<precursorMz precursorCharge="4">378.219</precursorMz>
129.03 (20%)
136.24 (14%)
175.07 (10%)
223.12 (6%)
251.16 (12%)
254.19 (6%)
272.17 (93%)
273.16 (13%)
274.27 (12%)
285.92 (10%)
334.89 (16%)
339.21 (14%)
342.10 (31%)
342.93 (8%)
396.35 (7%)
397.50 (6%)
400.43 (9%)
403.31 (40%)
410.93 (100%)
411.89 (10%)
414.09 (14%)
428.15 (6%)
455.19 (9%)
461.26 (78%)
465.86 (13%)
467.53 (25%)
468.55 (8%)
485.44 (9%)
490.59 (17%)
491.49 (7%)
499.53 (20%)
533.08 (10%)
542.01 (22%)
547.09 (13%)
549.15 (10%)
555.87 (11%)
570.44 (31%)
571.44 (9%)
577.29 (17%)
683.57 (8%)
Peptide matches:
* (fo)-EKQYLHIGLKPR, probability 0.75
* EK(fo)QYLHIGLKPR, probability 0.10
Too few site-determining ions to place the modification firmly.
Measured neutral mass: 1508.847 Da
Assignments (best match):
136.24	imm(Y)
175.07	y1
254.19	y2-H2O
272.17	y2
285.92	y5++ or b2
342.10	y6++
396.35	b3-H2O
400.43	y3
410.93	y7++
414.09	b3 or b6++
467.53	y8++
499.53	b8++
555.87	b9++
570.44	y5
571.44	y5 13C
577.29	b4
683.57	y6

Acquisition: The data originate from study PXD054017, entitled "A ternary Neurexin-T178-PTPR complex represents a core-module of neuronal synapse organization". Organisms in this study: Mus musculus and Rattus norvegicus. Conditions of this sample: material: brain membrane fraction; treatment: affinity purification with anti-GBRA1; method: Orbitrap Elite, CID top10. The sample was digested using trypsin. Fragments were measured at unit resolution, so match them within 0.5 m/z.